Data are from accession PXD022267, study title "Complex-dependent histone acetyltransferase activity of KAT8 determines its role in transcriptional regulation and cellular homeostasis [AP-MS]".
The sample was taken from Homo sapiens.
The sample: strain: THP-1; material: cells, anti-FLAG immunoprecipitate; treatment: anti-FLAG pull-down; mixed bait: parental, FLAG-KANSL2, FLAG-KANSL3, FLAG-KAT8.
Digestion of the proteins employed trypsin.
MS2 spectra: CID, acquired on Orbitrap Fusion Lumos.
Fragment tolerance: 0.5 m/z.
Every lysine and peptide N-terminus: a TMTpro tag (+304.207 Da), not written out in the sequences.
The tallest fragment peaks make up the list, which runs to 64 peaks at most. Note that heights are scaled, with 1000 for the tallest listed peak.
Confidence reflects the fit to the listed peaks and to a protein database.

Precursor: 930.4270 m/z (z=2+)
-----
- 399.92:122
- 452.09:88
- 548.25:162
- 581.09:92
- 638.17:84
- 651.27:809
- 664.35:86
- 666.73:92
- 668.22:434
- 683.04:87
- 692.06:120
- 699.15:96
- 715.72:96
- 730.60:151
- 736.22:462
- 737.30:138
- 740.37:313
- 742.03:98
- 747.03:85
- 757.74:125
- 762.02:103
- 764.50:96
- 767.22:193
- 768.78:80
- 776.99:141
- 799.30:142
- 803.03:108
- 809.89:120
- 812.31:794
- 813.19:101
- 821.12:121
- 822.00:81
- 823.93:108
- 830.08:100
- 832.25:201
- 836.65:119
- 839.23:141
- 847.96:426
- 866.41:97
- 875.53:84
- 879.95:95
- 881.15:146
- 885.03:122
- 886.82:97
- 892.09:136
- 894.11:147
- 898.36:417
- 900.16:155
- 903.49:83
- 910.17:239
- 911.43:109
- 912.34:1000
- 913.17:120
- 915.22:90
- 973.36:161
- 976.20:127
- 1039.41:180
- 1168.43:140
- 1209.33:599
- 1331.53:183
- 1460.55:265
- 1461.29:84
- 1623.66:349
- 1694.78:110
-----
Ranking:
1) FAQPGSFEYEYAM[+15.9949], very strong, 99%
PTMs: oxidation on M13
Mass error: -0.8 ppm
Bond coverage: 8 of 12
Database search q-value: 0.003
Source protein: Non-POU domain-containing octamer-binding protein (NONO, Q15233)
Specificity: one end was not made by the enzyme
Peak assignments:
399.92 → y3+ +YAM[+15.9949]
692.06 → y5+ +YE
821.12 → y6+ +E
1209.33 → y10+
452.09 → b1+ +F
651.27 → b3+ +AQ
1039.41 → b7+
1168.43 → b8+ +E
1331.53 → b9+ +Y
1460.55 → b10+ +E
1623.66 → b11+ +Y
1694.78 → b12+ +A
822.00 → y6+ iso1